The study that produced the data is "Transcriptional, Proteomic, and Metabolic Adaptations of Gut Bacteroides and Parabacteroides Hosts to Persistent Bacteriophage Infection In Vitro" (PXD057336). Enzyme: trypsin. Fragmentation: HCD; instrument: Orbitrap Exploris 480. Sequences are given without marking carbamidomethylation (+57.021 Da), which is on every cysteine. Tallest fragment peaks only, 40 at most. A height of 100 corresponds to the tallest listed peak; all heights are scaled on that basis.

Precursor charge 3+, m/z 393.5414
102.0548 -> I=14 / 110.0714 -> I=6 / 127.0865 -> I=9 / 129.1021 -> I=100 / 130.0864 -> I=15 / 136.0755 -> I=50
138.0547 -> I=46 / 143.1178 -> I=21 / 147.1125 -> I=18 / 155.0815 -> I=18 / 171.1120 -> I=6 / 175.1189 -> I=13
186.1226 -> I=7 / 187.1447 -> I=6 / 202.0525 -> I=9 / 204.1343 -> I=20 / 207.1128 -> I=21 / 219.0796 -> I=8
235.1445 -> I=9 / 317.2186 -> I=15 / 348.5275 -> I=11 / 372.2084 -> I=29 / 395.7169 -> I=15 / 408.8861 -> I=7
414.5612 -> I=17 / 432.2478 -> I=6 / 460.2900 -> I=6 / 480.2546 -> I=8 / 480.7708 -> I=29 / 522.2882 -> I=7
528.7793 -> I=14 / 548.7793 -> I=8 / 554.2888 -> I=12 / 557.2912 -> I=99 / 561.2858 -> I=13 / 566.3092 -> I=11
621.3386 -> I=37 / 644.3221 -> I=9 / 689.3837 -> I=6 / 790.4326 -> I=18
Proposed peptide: AM[Oxidation]GITKEDIGK
ID confidence: 99%
Runners-up: none in contention
Formula: C49H87N13O18S; Matched intensity: 45%; Bond coverage: 9 of 10; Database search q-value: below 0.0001; Protein's organism: Bacteroides intestinalis; Neutral mass: 1177.602 Da
What each peak is:
y1	147.11
y2	204.13
y3	317.22
y4	432.25
y5	561.29
y6	689.38
y7	790.43
y7²⁺	395.72
y9²⁺	480.77
y10²⁺	554.29
b2	219.08
y1-H2O	129.10
y1-NH3	130.09
y2-H2O	186.12
y10-CH4SO²⁺	522.29
b2-CH4SO	155.08
p-CH4SO³⁺	372.21
imm(E)	102.05